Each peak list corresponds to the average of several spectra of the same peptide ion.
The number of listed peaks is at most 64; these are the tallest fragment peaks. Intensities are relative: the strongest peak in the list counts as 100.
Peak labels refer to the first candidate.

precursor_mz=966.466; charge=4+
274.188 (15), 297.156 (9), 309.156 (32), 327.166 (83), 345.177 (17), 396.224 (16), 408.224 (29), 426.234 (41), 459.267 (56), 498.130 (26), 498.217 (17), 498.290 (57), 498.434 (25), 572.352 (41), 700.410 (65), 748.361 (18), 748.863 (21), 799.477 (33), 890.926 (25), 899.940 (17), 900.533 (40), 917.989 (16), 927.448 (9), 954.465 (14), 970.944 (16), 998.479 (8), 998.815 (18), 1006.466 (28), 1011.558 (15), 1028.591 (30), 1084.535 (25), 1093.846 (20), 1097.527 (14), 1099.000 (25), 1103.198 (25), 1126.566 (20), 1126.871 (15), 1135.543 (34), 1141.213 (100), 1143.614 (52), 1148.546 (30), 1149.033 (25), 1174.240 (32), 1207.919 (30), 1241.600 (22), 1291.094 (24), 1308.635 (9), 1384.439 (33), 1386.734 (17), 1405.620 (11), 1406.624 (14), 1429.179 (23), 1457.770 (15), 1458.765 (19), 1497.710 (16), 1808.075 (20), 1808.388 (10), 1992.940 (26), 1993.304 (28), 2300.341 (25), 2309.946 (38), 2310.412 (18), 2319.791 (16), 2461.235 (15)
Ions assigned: 274.188 -> y2 +VR; 459.267 -> y4 +GQ; 572.352 -> y5 +L; 700.410 -> y6 +Q; 799.477 -> y7 +V; 900.533 -> y8 +T; 1028.591 -> y9 +Q; 1143.614 -> y10 +D; 1386.734 -> y13 +GSV; 1457.770 -> y14 +A; 1135.543 -> b33+++; 1011.558 -> y9-NH3; 1458.765 -> y14 13C
Match: PTTVN[Deamidated]GGTVH[Phospho]FKGEVVNAAC[Carbamidomethyl]AVDAGSVDQTVQLGQVR
Posterior probability: 0.65
Not ruled out: PTTVNGGTVH[Phospho]FKGEVVN[Deamidated]AAC[Carbamidomethyl]AVDAGSVDQTVQLGQVR - 0.25
The doubt is over which residue is modified.

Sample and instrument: The sample was prepared from Escherichia coli. Precursor fragmentation: HCD.